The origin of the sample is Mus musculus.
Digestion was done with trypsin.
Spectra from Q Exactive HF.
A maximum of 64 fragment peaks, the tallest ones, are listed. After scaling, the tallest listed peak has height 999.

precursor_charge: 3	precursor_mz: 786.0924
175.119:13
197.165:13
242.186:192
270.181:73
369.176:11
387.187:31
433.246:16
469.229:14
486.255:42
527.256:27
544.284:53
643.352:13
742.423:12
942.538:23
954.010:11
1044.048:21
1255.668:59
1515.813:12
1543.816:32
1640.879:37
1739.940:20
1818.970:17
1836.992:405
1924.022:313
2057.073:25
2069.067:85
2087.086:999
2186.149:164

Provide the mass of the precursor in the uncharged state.
Evaluating 3 × (m/z − 1.00728) gives 2355.255 Da.

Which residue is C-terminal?
That is arginine (R).

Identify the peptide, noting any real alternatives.
(cam)-IVYSPVAGTRPSESIVVPGNTR
ID confidence: good, 85%
Other contenders: something unlisted - speculative, 15%

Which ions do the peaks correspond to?
175.119,y1
242.186,a2
270.181,b2
433.246,b3
527.256,y5-NH3
544.284,y5
643.352,y6
742.423,y7
942.538,y9
954.010,y19-NH3²⁺
1044.048,y20²⁺
1255.668,y12
1640.879,y16
1739.940,y17
1818.970,y18-H2O
1836.992,y18
1924.022,y19
2069.067,y20-H2O
2087.086,y20
2186.149,y21

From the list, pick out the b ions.
b2 and b3.